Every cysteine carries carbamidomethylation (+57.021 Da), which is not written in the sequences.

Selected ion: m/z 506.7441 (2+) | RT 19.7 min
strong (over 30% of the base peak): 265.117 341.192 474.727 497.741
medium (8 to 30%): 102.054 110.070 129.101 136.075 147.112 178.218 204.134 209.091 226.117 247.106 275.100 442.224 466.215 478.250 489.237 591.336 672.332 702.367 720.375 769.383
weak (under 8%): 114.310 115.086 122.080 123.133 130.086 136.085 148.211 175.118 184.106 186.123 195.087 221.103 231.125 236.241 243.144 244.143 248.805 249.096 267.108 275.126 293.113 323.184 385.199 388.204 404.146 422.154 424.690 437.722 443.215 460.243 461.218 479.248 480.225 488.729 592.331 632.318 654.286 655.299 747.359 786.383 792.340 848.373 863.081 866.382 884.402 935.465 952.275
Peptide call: EYEIHHGK, probability 99%
Modifications: none | Calculated mass: 1011.4774 Da | Mass error: -3.7 ppm | Cleavages seen: 7 of 7 | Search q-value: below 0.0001 | Order not fixed by the main ion series: none
Fragment ions: a1 at 102.054, imm. H at 110.070, y1-H2O at 129.101, y1-NH3 at 130.086, imm. Y at 136.075, y1 at 147.112, y2-H2O at 186.123, HG internal at 195.087, y2 at 204.134, a2 at 265.117, b2-H2O at 275.100, HH internal at 275.126, b2 at 293.113, y3-H2O at 323.184, y3 at 341.192, b3-H2O at 404.146, b3 at 422.154, b7-H2O^2 at 424.690, y7^2 at 442.224, y4-H2O at 460.243, y4-NH3 at 461.218, y4 at 478.250, parent-H2O^2 at 497.741, y5 at 591.336, b5-H2O at 654.286, y6-H2O at 702.367, y6 at 720.375, b7-H2O at 848.373, b7 at 866.382

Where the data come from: Sample origin: Homo sapiens. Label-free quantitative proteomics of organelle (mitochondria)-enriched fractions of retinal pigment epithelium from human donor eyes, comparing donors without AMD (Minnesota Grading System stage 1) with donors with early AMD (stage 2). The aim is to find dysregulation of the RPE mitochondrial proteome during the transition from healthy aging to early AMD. Experimental condition: material: retinal pigment epithelium, organelle-enriched fraction; clinical group: early AMD (Minnesota Grading System stage 2). Enzyme used for proteolysis: trypsin. Measurements were performed with Orbitrap Fusion Lumos as the instrument.